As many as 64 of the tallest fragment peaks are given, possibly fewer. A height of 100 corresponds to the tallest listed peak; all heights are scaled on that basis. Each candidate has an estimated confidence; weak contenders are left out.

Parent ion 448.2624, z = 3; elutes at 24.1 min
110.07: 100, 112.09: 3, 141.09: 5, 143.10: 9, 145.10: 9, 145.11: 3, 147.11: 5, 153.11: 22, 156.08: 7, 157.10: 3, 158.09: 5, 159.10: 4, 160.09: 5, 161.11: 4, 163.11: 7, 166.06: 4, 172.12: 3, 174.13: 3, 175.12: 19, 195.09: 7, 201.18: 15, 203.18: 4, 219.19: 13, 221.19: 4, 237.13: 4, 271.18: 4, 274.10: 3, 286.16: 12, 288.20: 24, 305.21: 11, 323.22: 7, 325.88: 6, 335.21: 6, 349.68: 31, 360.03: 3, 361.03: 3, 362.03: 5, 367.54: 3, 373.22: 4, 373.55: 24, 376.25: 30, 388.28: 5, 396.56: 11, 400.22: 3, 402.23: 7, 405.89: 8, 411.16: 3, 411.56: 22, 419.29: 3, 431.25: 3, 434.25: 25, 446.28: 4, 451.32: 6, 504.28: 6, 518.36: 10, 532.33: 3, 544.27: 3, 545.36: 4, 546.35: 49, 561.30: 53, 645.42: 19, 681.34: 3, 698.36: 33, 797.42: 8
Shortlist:
- (+304.21)-AAVVHGSELR | very strong, 99%
Modifications: an iTRAQ 8-plex tag on the N-terminus | Error: -1.3 ppm | Bonds covered: 7 of 9 | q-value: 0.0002 | Precursor neutral mass: 1341.765 Da | Residues the ladder does not order: A2-V3, S7-E8
Labelled peaks:
mz,ion
110.07,immonium H
561.30,y5
546.35,b3
698.36,y6
349.68,y6++
376.25,b1
288.20,y2
645.42,b4
175.12,y1
305.21,intact tag
518.36,a3
797.42,y7
195.09,HG internal
504.28,y4
158.09,y1-NH3
237.13,VH internal
271.18,y2-NH3
419.29,a2
400.22,y3-NH3
411.16,HGSE internal
274.10,GSE internal
112.09,immonium R-NH3
544.27,y5-NH3

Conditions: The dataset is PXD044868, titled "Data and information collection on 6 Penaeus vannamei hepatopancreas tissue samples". The biological source of the sample is Penaeus vannamei. Sample conditions: material: hepatopancreas; treatment: white spot syndrome virus infection; time: 12 h post infection. Proteins were proteolysed with trypsin. Instrument of acquisition: Q Exactive HF.